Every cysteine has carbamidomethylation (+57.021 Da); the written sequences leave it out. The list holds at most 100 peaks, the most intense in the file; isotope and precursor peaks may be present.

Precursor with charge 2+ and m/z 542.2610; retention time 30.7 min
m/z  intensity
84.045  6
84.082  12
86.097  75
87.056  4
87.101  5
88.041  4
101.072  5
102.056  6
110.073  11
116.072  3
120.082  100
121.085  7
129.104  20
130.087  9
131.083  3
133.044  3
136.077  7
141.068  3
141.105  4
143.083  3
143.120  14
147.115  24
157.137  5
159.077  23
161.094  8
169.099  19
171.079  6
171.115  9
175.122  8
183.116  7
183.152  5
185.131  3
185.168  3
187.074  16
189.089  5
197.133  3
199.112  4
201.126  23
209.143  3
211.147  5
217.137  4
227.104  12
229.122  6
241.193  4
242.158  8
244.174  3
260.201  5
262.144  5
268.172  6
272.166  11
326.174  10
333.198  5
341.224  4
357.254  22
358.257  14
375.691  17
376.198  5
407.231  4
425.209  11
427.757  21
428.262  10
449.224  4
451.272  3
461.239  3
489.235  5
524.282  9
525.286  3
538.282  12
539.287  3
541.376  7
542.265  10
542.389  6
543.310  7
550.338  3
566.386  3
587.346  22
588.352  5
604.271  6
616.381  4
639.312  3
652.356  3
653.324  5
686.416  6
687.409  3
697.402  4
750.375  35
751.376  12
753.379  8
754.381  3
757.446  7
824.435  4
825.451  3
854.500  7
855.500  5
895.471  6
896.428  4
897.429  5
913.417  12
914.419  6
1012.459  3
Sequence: DAFPEVYDK
Posterior probability: 99%
Elemental formula: C50H70N10O17 | Calculated mass: 1082.4920 Da | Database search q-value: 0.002 | Species: Homo sapiens | Observed mass: 1082.507 Da | Cleavage: one end was not made by the enzyme
Peak identities: 84.045 E-H2O immonium, 84.082 K-NH3 immonium, 88.041 a1, 102.056 E immonium, 120.082 F immonium, 121.085 F immonium isotope, 129.104 y1-H2O, 130.087 y1-NH3, 136.077 Y immonium, 147.115 y1, 159.077 a2, 187.074 b2, 262.144 y2, 326.174 internal-PEV, 375.691 y6^2, 425.209 y3, 449.224 y7^2, 524.282 y4, 525.286 y4 isotope, 604.271 internal-PEVYD, 653.324 y5, 750.375 y6, 751.376 y6 isotope

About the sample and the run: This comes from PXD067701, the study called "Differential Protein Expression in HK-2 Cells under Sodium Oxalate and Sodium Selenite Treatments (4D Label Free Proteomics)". Organism(s): Homo sapiens. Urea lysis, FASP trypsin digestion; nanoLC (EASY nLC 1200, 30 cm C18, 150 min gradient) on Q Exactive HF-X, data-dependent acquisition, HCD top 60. Proteins were digested with trypsin. The fragmentation method was HCD.